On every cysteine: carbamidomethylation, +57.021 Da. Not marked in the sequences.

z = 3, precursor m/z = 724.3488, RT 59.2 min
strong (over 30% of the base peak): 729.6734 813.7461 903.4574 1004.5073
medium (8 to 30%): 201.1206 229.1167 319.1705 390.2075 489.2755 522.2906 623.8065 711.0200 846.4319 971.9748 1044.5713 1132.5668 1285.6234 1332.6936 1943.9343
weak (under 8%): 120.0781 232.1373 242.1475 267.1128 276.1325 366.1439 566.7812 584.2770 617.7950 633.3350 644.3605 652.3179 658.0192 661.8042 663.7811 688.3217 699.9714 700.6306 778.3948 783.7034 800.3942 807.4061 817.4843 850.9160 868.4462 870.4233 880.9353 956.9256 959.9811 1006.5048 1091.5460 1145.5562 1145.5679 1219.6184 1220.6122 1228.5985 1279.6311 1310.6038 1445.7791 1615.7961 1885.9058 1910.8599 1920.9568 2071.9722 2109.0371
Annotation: no ion series assigned
Suggested sequence: unidentified
Neutral mass: 2170.025 Da

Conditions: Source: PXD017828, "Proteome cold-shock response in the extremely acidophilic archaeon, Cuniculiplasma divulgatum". The sample comes from Cuniculiplasma divulgatum. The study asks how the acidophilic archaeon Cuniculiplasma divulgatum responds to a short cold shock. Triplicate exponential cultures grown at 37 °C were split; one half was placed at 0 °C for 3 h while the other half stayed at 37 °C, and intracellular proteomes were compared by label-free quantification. The sample: strain: S5 (JCM 30642T); material: cells; medium: modified DSMZ medium 88. The protein sample was treated with trypsin for digestion.